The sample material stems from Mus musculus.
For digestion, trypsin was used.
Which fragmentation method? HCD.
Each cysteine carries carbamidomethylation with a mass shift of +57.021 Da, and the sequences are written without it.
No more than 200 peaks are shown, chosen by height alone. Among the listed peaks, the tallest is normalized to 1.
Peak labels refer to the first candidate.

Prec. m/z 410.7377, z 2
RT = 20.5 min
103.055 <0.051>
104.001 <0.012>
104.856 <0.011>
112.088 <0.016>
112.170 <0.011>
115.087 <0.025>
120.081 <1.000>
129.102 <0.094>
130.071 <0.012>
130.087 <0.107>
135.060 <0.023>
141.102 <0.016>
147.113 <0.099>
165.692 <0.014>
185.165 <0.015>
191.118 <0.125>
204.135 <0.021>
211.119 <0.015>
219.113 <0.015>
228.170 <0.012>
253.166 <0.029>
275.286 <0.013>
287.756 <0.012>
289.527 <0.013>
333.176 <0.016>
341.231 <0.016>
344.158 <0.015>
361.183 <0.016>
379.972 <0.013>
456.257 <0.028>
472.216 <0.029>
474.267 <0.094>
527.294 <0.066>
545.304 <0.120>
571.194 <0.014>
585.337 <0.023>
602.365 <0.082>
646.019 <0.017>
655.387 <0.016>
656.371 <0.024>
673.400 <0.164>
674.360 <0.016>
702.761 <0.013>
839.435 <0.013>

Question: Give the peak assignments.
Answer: 147.113 [y(1) +K], 333.176 [y(3) +AD], 602.365 [y(5) +IR], 673.400 [y(6) +A], 219.113 [b(2) +FA], 674.360 [b(6)], 129.102 [y(1)-H2O], 130.087 [y(1)-NH3], 585.337 [y(5)-NH3], 655.387 [y(6)-H2O], 656.371 [y(6)-NH3], 191.118 [a(2)], 341.231 [int(AIR)], 456.257 [int(IRAD)], 112.088 [immonium R-NH3], 120.081 [immonium F]

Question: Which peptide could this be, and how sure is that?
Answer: FAIRADK (0.90)

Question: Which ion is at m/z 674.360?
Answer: The identity of the m/z 674.360 peak is b(6): the first 6 residues (FAIRAD), charge 1+.

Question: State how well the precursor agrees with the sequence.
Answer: Since the calculated m/z is 410.7374, the error works out to +0.7 ppm.

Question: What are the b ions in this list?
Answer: b2 and b6.